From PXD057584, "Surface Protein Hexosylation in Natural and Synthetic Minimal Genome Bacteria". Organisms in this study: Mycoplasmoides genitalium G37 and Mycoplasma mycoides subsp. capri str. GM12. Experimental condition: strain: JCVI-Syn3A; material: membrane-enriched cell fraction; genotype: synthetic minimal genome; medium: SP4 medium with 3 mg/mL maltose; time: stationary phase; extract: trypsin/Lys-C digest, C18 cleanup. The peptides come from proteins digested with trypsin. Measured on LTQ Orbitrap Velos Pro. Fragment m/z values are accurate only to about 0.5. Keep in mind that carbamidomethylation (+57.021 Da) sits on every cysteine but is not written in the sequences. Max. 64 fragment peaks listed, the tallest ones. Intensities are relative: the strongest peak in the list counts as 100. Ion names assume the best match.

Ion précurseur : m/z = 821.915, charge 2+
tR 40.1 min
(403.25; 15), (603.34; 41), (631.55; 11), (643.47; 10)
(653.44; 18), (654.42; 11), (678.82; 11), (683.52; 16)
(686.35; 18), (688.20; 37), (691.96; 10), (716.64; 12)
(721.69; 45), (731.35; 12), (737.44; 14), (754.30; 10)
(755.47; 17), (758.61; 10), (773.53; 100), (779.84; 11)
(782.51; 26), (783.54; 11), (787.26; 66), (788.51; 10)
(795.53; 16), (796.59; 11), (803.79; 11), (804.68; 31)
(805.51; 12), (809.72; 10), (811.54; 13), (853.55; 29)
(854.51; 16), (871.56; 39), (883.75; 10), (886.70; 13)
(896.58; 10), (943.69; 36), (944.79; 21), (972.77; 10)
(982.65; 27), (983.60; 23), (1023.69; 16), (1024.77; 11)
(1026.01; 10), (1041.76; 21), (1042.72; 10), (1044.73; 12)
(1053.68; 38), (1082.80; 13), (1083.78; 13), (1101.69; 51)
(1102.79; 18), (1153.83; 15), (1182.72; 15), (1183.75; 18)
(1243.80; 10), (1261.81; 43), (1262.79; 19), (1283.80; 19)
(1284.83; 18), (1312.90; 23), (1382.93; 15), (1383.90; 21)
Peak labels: y5 = 653.44, y6 +E = 782.51, y8 +SL = 982.65, y9 +A = 1053.68, y10 +Q[Deamidated] = 1182.72, y11 +T = 1283.80, y12 +V = 1382.93, y12^2 = 691.96, b10 = 1153.83, b6-H2O = 643.47, y6+i = 783.54, y11+i = 1284.83
Likeliest peptide: LFVTQ[Deamidated]ASLEYIDDK
Confidence: 0.85
Modifications: deamidation on Q5
Elemental formula: C75H115N15O26
Calculated monoisotopic mass: 1641.8138 Da
Bonds covered: 8 of 13
From protein: nicotinate phosphoribosyltransferase (TS59_0752, A0AAE2EIG0)
Position in protein: 159-172
Order not fixed by the main ion series: L1-F2, S7-L8, I11-K14